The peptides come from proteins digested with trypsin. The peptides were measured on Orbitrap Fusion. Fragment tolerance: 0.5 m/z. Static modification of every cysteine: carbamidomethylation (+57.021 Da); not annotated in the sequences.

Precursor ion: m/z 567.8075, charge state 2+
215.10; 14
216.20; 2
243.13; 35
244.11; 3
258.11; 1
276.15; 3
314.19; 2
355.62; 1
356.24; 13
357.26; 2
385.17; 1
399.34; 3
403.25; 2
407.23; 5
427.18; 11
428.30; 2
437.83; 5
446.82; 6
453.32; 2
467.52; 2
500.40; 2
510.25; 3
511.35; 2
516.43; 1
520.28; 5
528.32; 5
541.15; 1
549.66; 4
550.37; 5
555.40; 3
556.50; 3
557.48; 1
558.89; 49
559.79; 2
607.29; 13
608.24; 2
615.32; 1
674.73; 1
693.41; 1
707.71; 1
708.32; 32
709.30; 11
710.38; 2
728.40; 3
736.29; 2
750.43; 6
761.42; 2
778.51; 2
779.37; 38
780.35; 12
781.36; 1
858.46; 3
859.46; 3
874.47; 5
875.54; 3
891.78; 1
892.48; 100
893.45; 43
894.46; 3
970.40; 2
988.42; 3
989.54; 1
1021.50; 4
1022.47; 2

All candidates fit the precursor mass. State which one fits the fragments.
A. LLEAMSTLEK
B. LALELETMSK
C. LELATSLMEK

C.

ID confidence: confident
Annotated peaks: 276.15 [y2], 407.23 [y3], 520.28 [y4], 607.29 [y5], 708.32 [y6], 779.37 [y7], 892.48 [y8], 446.82 [y8(2+)], 1021.50 [y9], 243.13 [b2], 356.24 [b3], 427.18 [b4], 528.32 [b5], 728.40 [b7], 859.46 [b8], 988.42 [b9], 874.47 [y8-H2O], 510.25 [b5-H2O], 970.40 [b9-H2O], 215.10 [a2], 399.34 [a4], 558.89 [precursor-H2O(2+)], 357.26 [b3 M+1], 428.30 [b4 M+1], 608.24 [y5 M+1], 709.30 [y6 M+1], 780.35 [y7 M+1], 893.45 [y8 M+1], 989.54 [b9 M+1], 1022.47 [y9 M+1]